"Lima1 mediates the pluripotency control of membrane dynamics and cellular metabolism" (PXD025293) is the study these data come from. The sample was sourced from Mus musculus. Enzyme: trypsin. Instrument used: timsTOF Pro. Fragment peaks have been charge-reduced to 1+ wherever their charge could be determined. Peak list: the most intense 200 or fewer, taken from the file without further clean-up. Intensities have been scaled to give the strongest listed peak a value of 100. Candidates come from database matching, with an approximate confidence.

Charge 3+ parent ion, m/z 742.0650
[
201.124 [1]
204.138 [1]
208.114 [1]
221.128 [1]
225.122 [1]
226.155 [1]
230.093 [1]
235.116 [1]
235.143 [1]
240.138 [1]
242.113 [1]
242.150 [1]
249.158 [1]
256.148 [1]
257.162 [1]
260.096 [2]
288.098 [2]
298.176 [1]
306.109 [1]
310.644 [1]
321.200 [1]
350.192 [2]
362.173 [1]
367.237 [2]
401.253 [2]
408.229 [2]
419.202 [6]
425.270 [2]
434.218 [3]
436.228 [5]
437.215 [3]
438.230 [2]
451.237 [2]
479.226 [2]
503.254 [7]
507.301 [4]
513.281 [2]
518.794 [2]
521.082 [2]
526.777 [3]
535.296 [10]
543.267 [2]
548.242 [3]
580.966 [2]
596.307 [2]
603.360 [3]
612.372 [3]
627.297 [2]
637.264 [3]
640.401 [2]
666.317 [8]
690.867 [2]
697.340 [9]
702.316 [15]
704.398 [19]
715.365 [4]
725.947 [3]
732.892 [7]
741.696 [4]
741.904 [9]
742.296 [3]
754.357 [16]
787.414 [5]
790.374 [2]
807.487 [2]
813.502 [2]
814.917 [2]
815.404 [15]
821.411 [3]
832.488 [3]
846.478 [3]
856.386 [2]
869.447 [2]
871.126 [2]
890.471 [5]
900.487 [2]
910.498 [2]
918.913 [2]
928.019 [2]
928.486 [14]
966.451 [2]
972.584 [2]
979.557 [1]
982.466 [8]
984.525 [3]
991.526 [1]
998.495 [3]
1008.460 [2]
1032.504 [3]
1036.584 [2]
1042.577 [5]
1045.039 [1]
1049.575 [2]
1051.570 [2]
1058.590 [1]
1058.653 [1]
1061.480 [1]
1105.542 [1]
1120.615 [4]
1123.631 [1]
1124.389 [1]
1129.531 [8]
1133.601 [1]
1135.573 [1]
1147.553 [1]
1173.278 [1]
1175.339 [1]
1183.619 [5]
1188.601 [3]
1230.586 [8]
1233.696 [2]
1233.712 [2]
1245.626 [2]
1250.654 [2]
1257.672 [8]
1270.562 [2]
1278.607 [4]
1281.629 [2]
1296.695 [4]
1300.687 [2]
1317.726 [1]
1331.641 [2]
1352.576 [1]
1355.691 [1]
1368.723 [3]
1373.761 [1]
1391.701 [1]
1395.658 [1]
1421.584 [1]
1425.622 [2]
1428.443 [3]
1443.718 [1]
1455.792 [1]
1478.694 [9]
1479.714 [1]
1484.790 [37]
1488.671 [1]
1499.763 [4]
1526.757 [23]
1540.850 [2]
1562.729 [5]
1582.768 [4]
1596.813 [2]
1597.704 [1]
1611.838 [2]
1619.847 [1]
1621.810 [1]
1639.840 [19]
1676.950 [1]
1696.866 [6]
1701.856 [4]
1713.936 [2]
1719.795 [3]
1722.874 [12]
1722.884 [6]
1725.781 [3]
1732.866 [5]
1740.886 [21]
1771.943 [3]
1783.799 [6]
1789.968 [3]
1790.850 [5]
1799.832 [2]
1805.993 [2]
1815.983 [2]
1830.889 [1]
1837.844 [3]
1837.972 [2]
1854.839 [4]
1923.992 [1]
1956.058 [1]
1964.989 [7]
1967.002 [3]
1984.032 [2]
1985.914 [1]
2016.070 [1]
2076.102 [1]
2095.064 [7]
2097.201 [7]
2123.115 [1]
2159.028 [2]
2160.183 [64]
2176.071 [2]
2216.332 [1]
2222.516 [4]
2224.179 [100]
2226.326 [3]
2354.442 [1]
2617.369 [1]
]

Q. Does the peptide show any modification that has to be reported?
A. Yes. Modification(s): oxidation on M10 and oxidation on M17.

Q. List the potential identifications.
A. RFDEPGLILM(ox)GFKPTVM(ox)LK (99%)

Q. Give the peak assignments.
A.
m/z 2224.18: precursor
m/z 704.40: y6
m/z 815.40: b7
m/z 702.32: b6
m/z 928.49: b8
m/z 1964.99: b17
m/z 419.20: b3
m/z 1183.62: y10
m/z 1701.86: b15-NH3
m/z 1296.70: y11
m/z 548.24: b4
m/z 832.49: y7
m/z 1188.60: b10
m/z 1805.99: y16
m/z 518.79: y9²⁺
m/z 1245.63: b11
m/z 900.49: a8
m/z 972.58: y9-CH4SO
m/z 1036.58: y9
m/z 640.40: y6-CH4SO
m/z 979.56: y8
m/z 1676.95: y15

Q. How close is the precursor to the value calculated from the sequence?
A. Calculated m/z 742.0671 implies an error of -2.9 ppm.

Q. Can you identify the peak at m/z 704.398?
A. The signal at m/z 704.398 corresponds to y6, namely the last 6 residues (PTVMLK), charge 1+.

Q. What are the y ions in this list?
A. y6, y7, y8, y9, y10, y11, y15 and y16.

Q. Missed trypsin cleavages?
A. 1, located after R1.